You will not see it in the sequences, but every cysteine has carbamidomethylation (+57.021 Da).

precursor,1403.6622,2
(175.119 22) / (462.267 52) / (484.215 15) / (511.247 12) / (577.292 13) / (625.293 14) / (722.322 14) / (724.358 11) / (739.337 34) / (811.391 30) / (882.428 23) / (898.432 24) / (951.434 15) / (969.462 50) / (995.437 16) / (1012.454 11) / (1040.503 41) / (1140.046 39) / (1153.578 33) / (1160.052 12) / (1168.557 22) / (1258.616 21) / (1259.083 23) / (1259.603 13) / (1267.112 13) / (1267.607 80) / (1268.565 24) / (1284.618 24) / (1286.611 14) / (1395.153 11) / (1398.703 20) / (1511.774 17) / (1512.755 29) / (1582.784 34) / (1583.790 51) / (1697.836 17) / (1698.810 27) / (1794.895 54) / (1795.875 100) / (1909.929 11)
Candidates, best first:
- WSPTGPGTNNPN(+0.98)ANLMLASASFDSTVR, probability 0.85
- WSPTGPGTNNPNAN(+0.98)LMLASASFDSTVR, probability 0.05
Modifications: deamidation on N12 | Monoisotopic mass: 2805.3028 Da | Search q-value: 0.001 | Order not fixed by the main ion series: W1-S2, P3-N10, N14-L15, S24-V26
Matched peaks for the first candidate:
175.119  y1
462.267  y4
484.215  internal PGTNN
511.247  internal PN(+0.98)ANL
577.292  y5
724.358  y6
811.391  y7
882.428  y8
951.434  y9-H2O
969.462  y9
995.437  b10-NH3
1012.454  b10
1040.503  y10
1153.578  y11
1267.112  y25^2
1267.607  y12-NH3
1284.618  y12
1395.153  prec-NH3^2
1511.774  y14
1582.784  y15
1583.790  y15+i
1697.836  y16
1794.895  y17

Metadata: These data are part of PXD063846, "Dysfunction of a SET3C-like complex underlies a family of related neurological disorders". Derived from Mus musculus. Digestion: trypsin. The spectra were recorded with HCD fragmentation.